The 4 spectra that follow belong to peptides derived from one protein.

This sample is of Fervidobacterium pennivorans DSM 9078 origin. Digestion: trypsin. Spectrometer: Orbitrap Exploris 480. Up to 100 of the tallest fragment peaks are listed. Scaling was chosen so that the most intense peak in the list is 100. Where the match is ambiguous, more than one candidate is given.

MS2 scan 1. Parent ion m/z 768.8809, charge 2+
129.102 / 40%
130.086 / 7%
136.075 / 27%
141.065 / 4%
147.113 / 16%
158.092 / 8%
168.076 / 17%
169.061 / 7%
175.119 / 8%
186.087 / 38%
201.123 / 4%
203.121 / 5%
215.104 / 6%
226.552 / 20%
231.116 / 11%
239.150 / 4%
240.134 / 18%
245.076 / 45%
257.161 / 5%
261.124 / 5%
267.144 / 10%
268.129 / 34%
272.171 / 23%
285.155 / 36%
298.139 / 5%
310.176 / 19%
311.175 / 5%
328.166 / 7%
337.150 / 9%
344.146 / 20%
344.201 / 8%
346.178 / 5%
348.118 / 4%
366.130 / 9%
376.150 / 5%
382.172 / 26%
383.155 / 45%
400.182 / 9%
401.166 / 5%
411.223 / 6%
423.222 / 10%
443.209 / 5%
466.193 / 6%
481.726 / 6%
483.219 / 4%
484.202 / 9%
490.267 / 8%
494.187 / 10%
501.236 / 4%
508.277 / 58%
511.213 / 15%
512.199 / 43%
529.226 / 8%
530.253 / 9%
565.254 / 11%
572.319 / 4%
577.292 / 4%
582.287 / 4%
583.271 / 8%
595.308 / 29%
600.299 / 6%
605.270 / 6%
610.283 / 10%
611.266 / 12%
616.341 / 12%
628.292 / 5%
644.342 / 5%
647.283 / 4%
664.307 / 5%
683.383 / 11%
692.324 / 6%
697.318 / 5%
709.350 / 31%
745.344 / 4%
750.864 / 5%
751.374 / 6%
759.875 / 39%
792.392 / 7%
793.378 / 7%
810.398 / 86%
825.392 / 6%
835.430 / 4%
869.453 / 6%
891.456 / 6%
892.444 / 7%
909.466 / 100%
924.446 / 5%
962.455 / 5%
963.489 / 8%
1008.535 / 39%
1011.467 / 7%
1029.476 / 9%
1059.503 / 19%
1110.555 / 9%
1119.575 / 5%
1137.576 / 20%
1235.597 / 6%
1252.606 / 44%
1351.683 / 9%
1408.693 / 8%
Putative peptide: QGVDEVVTNSPTYK
Conf.: 0.99
Other possibilities: none
Fragment ions:
m/z 147.11: y1
m/z 310.18: y2
m/z 411.22: y3
m/z 508.28: y4
m/z 595.31: y5
m/z 709.35: y6
m/z 810.40: y7
m/z 909.47: y8
m/z 1008.54: y9
m/z 1137.58: y10
m/z 1252.61: y11
m/z 1351.68: y12
m/z 1408.69: y13
m/z 186.09: b2
m/z 285.16: b3
m/z 400.18: b4
m/z 529.23: b5
m/z 628.29: b6
m/z 1029.48: b10
m/z 129.10: y1-H2O
m/z 130.09: y1-NH3
m/z 490.27: y4-H2O
m/z 577.29: y5-H2O
m/z 692.32: y6-NH3
m/z 792.39: y7-H2O
m/z 793.38: y7-NH3
m/z 891.46: y8-H2O
m/z 892.44: y8-NH3
m/z 1119.58: y10-H2O
m/z 168.08: b2-H2O
m/z 169.06: b2-NH3
m/z 267.14: b3-H2O
m/z 268.13: b3-NH3
m/z 382.17: b4-H2O
m/z 383.16: b4-NH3
m/z 511.21: b5-H2O
m/z 512.20: b5-NH3
m/z 610.28: b6-H2O
m/z 611.27: b6-NH3
m/z 924.45: b9-H2O
m/z 1011.47: b10-H2O
m/z 158.09: a2
m/z 257.16: a3
m/z 600.30: a6
m/z 759.88: prec-H2O^2
m/z 201.12: internal VT
m/z 215.10: internal VD
m/z 245.08: internal DE
m/z 344.15: internal VDE
m/z 401.17: internal GVDE
m/z 136.08: immonium Y

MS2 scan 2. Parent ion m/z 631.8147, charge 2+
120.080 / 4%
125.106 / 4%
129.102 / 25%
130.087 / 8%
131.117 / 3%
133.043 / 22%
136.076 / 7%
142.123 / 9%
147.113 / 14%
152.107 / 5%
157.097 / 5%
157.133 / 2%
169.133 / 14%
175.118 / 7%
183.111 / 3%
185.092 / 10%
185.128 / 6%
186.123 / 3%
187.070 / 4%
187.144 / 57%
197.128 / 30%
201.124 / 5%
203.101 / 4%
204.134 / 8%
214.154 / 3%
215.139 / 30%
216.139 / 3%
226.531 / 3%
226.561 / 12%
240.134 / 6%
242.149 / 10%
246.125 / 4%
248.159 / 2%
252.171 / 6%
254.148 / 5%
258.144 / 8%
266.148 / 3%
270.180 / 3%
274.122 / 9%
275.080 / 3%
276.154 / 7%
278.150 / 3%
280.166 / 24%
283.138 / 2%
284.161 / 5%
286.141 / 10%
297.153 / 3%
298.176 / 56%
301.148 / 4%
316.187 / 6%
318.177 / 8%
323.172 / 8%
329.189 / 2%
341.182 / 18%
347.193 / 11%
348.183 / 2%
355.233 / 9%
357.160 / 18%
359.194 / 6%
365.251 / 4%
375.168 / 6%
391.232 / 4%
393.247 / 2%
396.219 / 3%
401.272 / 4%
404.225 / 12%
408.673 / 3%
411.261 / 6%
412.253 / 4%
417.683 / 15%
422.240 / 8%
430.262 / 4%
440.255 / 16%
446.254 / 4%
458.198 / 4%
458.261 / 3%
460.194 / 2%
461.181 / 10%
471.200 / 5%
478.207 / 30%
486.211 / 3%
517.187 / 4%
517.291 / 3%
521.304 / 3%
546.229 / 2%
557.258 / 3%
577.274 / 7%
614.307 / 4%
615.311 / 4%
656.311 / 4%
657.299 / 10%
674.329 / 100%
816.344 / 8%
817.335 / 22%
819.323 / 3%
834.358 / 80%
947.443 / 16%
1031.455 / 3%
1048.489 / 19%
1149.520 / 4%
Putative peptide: LTTIC(+57.02)PVC(+57.02)NGK
Conf.: 0.99
Other possibilities: none
Fragment ions:
m/z 147.11: y1
m/z 204.13: y2
m/z 318.18: y3
m/z 478.21: y4
m/z 577.27: y5
m/z 674.33: y6
m/z 834.36: y7
m/z 417.68: y7^2
m/z 947.44: y8
m/z 1048.49: y9
m/z 215.14: b2
m/z 316.19: b3
m/z 129.10: y1-H2O
m/z 130.09: y1-NH3
m/z 186.12: y2-H2O
m/z 301.15: y3-NH3
m/z 460.19: y4-H2O
m/z 461.18: y4-NH3
m/z 657.30: y6-NH3
m/z 817.34: y7-NH3
m/z 1031.46: y9-NH3
m/z 197.13: b2-H2O
m/z 298.18: b3-H2O
m/z 411.26: b4-H2O
m/z 187.14: a2
m/z 185.09: internal TT-H2O
m/z 203.10: internal TT
m/z 246.13: internal IC(+57.02)-CO
m/z 274.12: internal IC(+57.02)
m/z 275.08: internal C(+57.02)N
m/z 357.16: internal C(+57.02)PV
m/z 375.17: internal TIC(+57.02)
m/z 471.20: internal PVC(+57.02)N
m/z 517.19: internal C(+57.02)PVC(+57.02)
m/z 133.04: immonium C(cam)

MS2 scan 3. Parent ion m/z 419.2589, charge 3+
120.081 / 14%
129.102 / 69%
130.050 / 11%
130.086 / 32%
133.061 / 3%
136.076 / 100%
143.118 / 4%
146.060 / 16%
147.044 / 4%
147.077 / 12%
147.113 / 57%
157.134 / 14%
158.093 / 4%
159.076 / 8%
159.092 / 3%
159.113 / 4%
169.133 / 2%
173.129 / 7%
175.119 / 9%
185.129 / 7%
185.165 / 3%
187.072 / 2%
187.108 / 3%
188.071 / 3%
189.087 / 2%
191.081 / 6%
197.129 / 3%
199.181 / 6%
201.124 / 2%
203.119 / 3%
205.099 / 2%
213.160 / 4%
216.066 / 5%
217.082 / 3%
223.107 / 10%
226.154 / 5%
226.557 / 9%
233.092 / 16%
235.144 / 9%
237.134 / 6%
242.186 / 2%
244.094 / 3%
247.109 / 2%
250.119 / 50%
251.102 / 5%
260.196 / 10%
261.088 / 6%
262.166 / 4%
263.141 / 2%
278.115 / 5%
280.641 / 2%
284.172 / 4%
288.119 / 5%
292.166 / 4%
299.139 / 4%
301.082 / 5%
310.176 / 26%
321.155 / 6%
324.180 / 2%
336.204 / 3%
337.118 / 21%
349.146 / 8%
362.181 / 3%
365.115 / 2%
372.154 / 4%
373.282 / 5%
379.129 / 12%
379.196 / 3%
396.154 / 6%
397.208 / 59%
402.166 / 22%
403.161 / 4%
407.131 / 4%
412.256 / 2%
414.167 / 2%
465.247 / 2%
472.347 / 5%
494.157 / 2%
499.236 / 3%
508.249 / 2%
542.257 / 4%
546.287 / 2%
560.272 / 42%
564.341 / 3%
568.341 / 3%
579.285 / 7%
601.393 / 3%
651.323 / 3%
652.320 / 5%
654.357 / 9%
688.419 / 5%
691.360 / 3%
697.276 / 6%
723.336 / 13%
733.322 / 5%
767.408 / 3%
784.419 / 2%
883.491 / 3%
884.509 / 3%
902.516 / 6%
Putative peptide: KPKDVSEVIIK
Conf.: 0.99
Other possibilities: none
Fragment ions:
m/z 147.11: y1
m/z 260.20: y2
m/z 373.28: y3
m/z 472.35: y4
m/z 601.39: y5
m/z 688.42: y6
m/z 902.52: y8
m/z 564.34: y10^2
m/z 226.15: b2
m/z 235.14: b4^2
m/z 568.34: b5
m/z 784.42: b7
m/z 883.49: b8
m/z 129.10: y1-H2O
m/z 130.09: y1-NH3
m/z 242.19: y2-H2O
m/z 336.20: y6-NH3^2
m/z 884.51: y8-H2O
m/z 767.41: b7-NH3

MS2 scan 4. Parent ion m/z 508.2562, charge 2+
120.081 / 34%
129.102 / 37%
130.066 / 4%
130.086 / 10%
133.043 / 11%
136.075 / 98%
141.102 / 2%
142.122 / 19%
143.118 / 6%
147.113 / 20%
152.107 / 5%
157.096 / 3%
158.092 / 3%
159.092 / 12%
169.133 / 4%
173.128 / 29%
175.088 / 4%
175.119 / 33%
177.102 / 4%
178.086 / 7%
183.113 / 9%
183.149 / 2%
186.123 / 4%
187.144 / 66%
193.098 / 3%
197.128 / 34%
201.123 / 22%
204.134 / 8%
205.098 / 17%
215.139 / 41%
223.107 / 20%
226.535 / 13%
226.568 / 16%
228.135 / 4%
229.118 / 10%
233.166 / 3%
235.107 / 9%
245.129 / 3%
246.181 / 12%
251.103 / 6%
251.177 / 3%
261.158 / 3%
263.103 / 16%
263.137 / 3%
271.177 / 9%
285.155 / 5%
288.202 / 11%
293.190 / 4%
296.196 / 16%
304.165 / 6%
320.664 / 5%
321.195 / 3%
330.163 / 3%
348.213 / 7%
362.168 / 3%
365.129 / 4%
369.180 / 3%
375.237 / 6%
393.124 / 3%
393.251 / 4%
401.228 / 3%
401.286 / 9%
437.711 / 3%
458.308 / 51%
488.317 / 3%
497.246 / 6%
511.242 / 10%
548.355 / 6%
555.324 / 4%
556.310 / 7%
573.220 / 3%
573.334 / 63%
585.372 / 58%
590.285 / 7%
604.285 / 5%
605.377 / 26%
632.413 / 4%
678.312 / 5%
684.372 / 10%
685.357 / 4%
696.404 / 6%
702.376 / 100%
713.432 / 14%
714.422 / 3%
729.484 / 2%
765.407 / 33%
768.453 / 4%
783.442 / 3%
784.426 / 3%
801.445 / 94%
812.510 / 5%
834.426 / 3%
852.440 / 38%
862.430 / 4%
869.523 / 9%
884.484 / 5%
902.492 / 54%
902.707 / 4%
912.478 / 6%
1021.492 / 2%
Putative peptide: YSC(+57.02)GFIIR
Conf.: 0.99
Other possibilities: none
Fragment ions:
m/z 175.12: y1
m/z 288.20: y2
m/z 401.29: y3
m/z 548.36: y4
m/z 605.38: y5
m/z 765.41: y6
m/z 852.44: y7
m/z 251.10: b2
m/z 158.09: y1-NH3
m/z 271.18: y2-NH3
m/z 834.43: y7-H2O
m/z 393.12: b3-H2O
m/z 223.11: a2
m/z 365.13: internal C(+57.02)GF
m/z 120.08: immonium F
m/z 133.04: immonium C(cam)
m/z 136.08: immonium Y
Probable co-eluting peptide: FGVQPITVR [z=2] - b2 205.10, b3 304.17, y3 375.24, y4 488.32, y5 585.37, y6 713.43, y8 869.52

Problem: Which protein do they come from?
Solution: Ribonuclease, Rne/Rng family (Ferpe_0374, H9UAH1).

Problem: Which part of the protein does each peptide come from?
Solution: YSCGFIIR (151-158), QGVDEVVTNSPTYK (213-226), LTTICPVCNGK (380-390), KPKDVSEVIIK (410-420).

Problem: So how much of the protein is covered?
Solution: The sequence coverage is 44 of 460 residues, equal to 10%.